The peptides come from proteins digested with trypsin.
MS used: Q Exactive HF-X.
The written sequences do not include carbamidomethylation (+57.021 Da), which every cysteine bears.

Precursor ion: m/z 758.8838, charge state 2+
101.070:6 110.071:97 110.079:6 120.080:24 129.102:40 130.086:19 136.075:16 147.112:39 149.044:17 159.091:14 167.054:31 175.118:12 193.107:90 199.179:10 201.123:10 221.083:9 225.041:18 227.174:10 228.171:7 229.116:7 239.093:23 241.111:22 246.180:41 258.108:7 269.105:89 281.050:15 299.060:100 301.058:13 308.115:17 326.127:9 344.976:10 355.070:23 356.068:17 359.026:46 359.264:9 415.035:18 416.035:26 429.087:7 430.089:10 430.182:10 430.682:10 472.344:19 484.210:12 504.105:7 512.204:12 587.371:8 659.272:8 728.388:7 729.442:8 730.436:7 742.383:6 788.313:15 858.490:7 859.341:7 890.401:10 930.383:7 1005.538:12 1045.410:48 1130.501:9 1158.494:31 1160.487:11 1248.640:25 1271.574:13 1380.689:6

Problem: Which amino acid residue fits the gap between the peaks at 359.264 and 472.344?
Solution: That is a gap of 113.080, so it matches leucine or isoleucine (L/I) (residue mass 113.084).

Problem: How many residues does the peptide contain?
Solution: Number of residues: 13.

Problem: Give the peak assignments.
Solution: 110.071 is imm. H, 120.080 is imm. F, 129.102 is y1-H2O, 130.086 is y1-NH3, 147.112 is y1, 159.091 is imm. W, 199.179 is internal LI-CO, 201.123 is internal DL-CO, 227.174 is internal LI, 229.116 is internal DL, 241.111 is a2, 246.180 is y2, 258.108 is internal AAD, 269.105 is b2, 308.115 is b3-H2O, 326.127 is b3, 359.264 is y3, 430.182 is b7²⁺, 430.682 is b7²⁺+i, 472.344 is y4, 484.210 is a4, 512.204 is b4, 587.371 is y5, 659.272 is b5, 729.442 is y7, 788.313 is b6, 858.490 is y8, 859.341 is b7, 930.383 is b8, 1005.538 is y9, 1045.410 is b9, 1130.501 is a10, 1158.494 is b10, 1248.640 is y11, 1271.574 is b11

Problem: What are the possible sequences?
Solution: HMGWFEAADLIVK
Conf.: 99%
Lower-ranked matches: none found